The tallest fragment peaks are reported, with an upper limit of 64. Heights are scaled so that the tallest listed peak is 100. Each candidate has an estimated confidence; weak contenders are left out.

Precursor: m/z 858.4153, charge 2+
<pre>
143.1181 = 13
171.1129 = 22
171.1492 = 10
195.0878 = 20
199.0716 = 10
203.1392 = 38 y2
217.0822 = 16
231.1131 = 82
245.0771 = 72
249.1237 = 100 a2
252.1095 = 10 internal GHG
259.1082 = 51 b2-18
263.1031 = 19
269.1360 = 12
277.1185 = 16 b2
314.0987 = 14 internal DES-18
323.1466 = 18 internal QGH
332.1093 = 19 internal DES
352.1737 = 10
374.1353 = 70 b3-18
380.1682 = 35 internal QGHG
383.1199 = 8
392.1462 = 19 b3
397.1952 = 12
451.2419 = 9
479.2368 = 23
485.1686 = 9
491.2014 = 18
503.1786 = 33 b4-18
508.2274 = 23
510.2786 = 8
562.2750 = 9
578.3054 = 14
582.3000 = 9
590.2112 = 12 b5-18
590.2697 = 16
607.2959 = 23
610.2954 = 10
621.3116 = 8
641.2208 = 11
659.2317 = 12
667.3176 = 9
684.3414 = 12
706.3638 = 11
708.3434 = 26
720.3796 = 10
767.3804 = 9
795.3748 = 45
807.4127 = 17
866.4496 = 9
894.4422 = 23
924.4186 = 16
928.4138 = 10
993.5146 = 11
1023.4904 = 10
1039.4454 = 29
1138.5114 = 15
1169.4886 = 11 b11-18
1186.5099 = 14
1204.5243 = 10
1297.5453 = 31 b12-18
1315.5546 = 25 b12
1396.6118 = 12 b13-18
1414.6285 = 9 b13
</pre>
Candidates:
  EFDESSIQGHGQVVAL, 0.90
PTMs: none; Elemental formula: C74H114N20O27; Calculated monoisotopic mass: 1714.8162 Da; Precursor error: -0.1 ppm; Bond coverage: 5 of 15; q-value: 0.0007; Taxon: Caenorhabditis elegans

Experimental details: This sample is of Caenorhabditis elegans origin. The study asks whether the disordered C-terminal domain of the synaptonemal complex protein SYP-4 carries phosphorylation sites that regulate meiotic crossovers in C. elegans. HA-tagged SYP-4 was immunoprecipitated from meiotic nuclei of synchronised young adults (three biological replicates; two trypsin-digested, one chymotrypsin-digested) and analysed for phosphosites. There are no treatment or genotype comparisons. Sample conditions: strain: syp-4::ha(ie29); gfp::cosa-1(meIs8); genotype: HA-tagged SYP-4, GFP-tagged COSA-1; material: meiotic nuclei from germline; time: young adult (48 hours after L1); medium: peptone-enriched nematode growth medium with E. coli OP50; treatment: bait: anti-HA antibody (SYP-4::HA); extract: anti-HA immunoprecipitation, in-gel digestion. Enzymatic digestion was performed using chymotrypsin.